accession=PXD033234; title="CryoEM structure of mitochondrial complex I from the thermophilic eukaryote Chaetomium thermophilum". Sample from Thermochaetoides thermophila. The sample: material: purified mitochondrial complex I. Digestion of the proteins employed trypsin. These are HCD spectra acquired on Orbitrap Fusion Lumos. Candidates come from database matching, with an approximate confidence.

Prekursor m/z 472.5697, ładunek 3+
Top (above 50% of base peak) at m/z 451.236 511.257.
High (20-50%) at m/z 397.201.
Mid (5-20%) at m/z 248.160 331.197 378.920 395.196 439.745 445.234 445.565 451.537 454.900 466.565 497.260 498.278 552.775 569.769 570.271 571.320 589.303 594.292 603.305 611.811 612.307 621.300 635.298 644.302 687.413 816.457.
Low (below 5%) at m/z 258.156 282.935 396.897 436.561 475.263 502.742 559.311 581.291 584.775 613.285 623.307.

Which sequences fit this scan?
RTTRYDIDM(ox)TK
Est. probability: 0.99
Other contenders: n/a

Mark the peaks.
y2	248.160
y3	395.196
y5	623.307
b2	258.156
b6++	397.201
b8++	511.257
b9++	584.775
b10++	635.298
y3-CH4SO	331.197
y5-CH4SO	559.311
y10-H2O++	621.300
b4-NH3	498.278
b7-NH3++	445.234
b8-NH3++	502.742
prec-CH4SO+++	451.236
prec-H2O+++	466.565

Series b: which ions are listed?
b2, b6, b8, b9 and b10.

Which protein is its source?
Oxidoreductase-like protein (CTHT_0050220, G0SBG8, Chaetomium thermophilum), residues 812 to 822.